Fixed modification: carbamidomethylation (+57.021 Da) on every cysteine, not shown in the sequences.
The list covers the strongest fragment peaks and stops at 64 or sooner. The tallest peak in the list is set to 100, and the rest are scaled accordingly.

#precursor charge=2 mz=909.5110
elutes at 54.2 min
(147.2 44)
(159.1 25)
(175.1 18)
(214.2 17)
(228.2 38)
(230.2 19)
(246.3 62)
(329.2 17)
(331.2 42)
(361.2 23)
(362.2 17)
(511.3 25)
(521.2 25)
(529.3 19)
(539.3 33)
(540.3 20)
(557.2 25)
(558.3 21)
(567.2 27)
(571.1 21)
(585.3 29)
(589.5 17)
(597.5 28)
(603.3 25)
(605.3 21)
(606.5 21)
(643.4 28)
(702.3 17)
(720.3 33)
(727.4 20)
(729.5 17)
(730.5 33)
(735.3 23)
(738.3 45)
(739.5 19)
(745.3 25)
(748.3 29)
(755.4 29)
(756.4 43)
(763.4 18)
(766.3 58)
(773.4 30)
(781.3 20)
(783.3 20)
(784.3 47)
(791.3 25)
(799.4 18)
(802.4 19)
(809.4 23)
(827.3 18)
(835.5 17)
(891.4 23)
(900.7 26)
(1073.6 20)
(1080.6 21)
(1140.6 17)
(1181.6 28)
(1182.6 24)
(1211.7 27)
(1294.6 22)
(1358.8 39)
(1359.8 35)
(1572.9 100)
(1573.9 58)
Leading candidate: VNSSVSRPILSAFVDVK (98%)
Modified residues: none
Chemical formula: C81H136N22O25
Precursor mass error: +1.5 ppm
Bonds covered: 8 of 16
Protein: DUF7759 domain-containing protein (Tb04.3M17.610, Q584J4)
Peak identities:
(147.2 44) (y1)
(159.1 25) (unassigned)
(175.1 18) (unassigned)
(214.2 17) (b2)
(228.2 38) (y2-H2O)
(230.2 19) (unassigned)
(246.3 62) (y2)
(329.2 17) (unassigned)
(331.2 42) (unassigned)
(361.2 23) (y3)
(362.2 17) (unassigned)
(511.3 25) (unassigned)
(521.2 25) (unassigned)
(529.3 19) (unassigned)
(539.3 33) (unassigned)
(540.3 20) (unassigned)
(557.2 25) (b6-NH3)
(558.3 21) (unassigned)
(567.2 27) (unassigned)
(571.1 21) (b11++)
(585.3 29) (unassigned)
(589.5 17) (y5-H2O)
(597.5 28) (unassigned)
(603.3 25) (unassigned)
(605.3 21) (unassigned)
(606.5 21) (unassigned)
(643.4 28) (unassigned)
(702.3 17) (unassigned)
(720.3 33) (unassigned)
(727.4 20) (unassigned)
(729.5 17) (b14++)
(730.5 33) (b7)
(735.3 23) (unassigned)
(738.3 45) (unassigned)
(739.5 19) (unassigned)
(745.3 25) (unassigned)
(748.3 29) (unassigned)
(755.4 29) (unassigned)
(756.4 43) (unassigned)
(763.4 18) (unassigned)
(766.3 58) (unassigned)
(773.4 30) (unassigned)
(781.3 20) (unassigned)
(783.3 20) (unassigned)
(784.3 47) (unassigned)
(791.3 25) (unassigned)
(799.4 18) (unassigned)
(802.4 19) (unassigned)
(809.4 23) (b8-H2O)
(827.3 18) (unassigned)
(835.5 17) (unassigned)
(891.4 23) (unassigned)
(900.7 26) (precursor-H2O++)
(1073.6 20) (unassigned)
(1080.6 21) (unassigned)
(1140.6 17) (b11)
(1181.6 28) (unassigned)
(1182.6 24) (unassigned)
(1211.7 27) (b12)
(1294.6 22) (unassigned)
(1358.8 39) (b13)
(1359.8 35) (b13 isotope)
(1572.9 100) (b15)
(1573.9 58) (b15 isotope)

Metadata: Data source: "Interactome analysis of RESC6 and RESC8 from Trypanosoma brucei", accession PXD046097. Origin (species): Trypanosoma brucei. Sample conditions: strain: procyclic form 29-13; material: mitochondrial extract; extract: streptavidin pulldown of biotinylated proteins; genotype: RESC6-TurboID, RESC14 RNAi. For digestion, trypsin was used. The mass spectrometer used was Orbitrap Fusion Lumos, with HCD as the fragmentation method. Fragment masses are of low resolution, good to about 0.5 m/z.